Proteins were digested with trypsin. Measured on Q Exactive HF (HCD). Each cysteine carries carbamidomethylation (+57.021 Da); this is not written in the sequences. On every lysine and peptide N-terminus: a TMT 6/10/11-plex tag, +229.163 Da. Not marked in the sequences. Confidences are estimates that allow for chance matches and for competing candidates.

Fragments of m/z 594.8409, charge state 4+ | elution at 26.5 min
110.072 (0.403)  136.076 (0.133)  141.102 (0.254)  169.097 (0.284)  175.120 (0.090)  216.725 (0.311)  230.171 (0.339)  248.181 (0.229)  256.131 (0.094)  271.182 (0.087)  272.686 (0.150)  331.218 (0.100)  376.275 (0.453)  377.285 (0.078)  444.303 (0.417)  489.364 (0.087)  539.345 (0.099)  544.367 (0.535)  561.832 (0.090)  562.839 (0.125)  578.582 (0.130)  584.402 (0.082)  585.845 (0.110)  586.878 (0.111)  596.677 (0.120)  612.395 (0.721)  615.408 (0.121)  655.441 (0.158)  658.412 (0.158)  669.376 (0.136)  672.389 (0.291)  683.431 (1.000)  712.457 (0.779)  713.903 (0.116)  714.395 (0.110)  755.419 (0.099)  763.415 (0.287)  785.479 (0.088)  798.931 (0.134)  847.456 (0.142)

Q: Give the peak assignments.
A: y_1 = 376.275, y_3 = 544.367, y_3(2+) = 272.686, y_4 = 615.408, y_5 = 712.457, y_9(2+) = 561.832, y_11(2+) = 669.376, y_13(2+) = 763.415, y_14(2+) = 798.931, y_15(2+) = 847.456, b_1 = 331.218, b_2 = 444.303, b_4 = 612.395, b_5 = 683.431, a_4 = 584.402, int PA-28 = 141.102, int PA = 169.097, int PAS = 256.131, imm. H = 110.072, whole tag = 230.171

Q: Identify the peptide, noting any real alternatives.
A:
1) TLPAAPASTNTTATHPAPAK	99%

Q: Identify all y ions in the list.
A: y1, y3, y4, y5, y9, y11, y13, y14 and y15.

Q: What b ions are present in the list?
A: b1, b2, b4 and b5.

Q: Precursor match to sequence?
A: The calculated value is m/z 594.8376, and the resulting error is +5.5 ppm.